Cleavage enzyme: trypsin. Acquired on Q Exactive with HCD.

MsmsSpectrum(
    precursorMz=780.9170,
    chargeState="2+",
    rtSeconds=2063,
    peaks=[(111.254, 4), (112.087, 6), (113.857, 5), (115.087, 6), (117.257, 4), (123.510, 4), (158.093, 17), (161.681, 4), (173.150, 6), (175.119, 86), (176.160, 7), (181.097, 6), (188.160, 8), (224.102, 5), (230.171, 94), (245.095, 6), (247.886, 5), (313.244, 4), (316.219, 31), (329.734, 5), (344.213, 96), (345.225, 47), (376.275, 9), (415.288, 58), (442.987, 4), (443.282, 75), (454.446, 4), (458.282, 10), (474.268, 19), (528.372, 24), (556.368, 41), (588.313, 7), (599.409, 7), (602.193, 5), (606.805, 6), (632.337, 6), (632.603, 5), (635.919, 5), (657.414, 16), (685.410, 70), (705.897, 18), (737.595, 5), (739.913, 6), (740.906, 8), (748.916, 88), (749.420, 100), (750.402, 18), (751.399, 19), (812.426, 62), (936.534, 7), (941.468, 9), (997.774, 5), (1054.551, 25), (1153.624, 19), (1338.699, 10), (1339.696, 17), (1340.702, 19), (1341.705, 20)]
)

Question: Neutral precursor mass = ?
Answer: It comes to 1559.819 Da, via (m/z − 1.00728) × 2.

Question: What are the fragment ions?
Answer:
112.087	imm. R-NH3
158.093	y1-NH3
175.119	y1
230.171	tag ion
245.095	int PM[Oxidation]
316.219	a1
344.213	b1
345.225	y3
415.288	a2
443.282	b2
474.268	y4
528.372	a3
556.368	b3
632.337	y6
657.414	a4
685.410	b4
748.916	precursor-CH4SO(2+)
749.420	precursor-CH4SO(2+) M+1
812.426	y8-CH4SO
936.534	b7-CH4SO
941.468	y9-CH4SO
1054.551	y10-CH4SO
1153.624	y11-CH4SO

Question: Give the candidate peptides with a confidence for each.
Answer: [TMT6plex]-NVIEPM[Oxidation]ASEGLR - 0.99